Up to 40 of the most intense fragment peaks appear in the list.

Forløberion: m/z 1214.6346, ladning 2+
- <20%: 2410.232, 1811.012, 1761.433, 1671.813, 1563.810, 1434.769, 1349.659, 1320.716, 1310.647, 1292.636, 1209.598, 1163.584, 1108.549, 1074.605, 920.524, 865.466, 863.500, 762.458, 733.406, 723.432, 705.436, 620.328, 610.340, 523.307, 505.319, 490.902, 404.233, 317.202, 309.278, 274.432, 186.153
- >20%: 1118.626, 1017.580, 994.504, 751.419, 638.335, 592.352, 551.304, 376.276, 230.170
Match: (tmt)-SSFSINENTTTPGTGLSEK(tmt), probability 99%
Formula: C98[13C]8H172N24[15N]2O38
Neutral mass: 2427.255 Da
Peaks accounted for: tag ion (230.17), b(1) (317.20), y(1) (376.28), b(2) (404.23), y(2) (505.32), a(3) (523.31), b(3) (551.30), y(3) (592.35), y(10)++ (610.34), b(4)-H2O (620.33), b(4) (638.34), y(4) (705.44), b(5)-H2O (733.41), b(5) (751.42), y(5) (762.46), y(6) (863.50), b(6) (865.47), y(7) (920.52), b(7) (994.50), y(8) (1017.58), b(8) (1108.55), y(9) (1118.63), b(9) (1209.60), b(10)-H2O (1292.64), b(10) (1310.65), y(11) (1320.72), y(12) (1434.77), y(13) (1563.81)

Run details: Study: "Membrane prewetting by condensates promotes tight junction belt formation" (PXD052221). Sample: Canis lupus familiaris. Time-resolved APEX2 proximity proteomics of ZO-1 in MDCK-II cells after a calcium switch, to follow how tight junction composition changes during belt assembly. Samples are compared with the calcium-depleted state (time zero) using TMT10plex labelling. Sample conditions: strain: MDCK-II. Digest: trypsin. Instrument | Orbitrap Fusion Lumos.